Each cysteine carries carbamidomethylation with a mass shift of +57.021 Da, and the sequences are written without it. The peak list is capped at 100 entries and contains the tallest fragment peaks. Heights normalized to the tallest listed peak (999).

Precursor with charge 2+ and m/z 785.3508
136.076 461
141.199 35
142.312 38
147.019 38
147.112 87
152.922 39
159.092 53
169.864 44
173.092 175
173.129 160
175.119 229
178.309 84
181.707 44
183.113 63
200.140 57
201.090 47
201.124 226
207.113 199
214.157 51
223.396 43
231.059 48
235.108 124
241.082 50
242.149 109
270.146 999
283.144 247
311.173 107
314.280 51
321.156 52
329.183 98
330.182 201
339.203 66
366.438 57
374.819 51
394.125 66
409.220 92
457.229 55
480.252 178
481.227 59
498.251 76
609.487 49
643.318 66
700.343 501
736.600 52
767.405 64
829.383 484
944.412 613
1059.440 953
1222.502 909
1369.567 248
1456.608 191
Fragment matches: y1 175.119, y3 409.220, y4 480.252, y5 643.318, y6 700.343, y7 829.383, y8 944.412, y9 1059.440, y10 1222.502, y11 1369.567, y12 1456.608, b2 201.124, y2-NH3 321.156, b2-H2O 183.113, b3-H2O 330.182, a2 173.129, int. SF-CO 207.113, int. DD 231.059, int. SF 235.108, int. YDD 394.125, imm Y 136.076
Candidates:
1. LSFYDDEGYAAYR	almost certain, 99%
PTMs: none
Formula: C72H96N16O24
Precursor mass error: +5.5 ppm
Backbone bonds with an ion: 11 of 12

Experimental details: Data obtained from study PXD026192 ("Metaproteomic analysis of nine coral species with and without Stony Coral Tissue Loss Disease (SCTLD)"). Sample details: organism: Colpophyllia natans; material: coral nubbin (tissue with skeleton). Proteolysis was carried out with trypsin. The data come from Orbitrap Fusion Lumos.